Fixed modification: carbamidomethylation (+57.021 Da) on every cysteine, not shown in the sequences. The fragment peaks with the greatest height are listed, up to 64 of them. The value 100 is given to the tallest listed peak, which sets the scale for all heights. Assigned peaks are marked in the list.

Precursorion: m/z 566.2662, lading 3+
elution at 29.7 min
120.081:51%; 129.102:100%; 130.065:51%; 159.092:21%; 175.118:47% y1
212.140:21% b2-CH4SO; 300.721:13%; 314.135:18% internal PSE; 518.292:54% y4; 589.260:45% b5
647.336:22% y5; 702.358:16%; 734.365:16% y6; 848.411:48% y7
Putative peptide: KM(ox)PSEIM(ox)NSELTER - almost certain, 99%
Formula: C68H117N19O27S2 | Error: -2.4 ppm | Backbone bonds with an ion: 6 of 13 | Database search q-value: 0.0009 | Order taken from the database: K1-E5, I6-M7, L11-E13

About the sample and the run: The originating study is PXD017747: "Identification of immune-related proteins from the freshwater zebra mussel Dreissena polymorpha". Sample species: Dreissena polymorpha. Proteins were subjected to digestion with trypsin. Instrument: Q Exactive HF.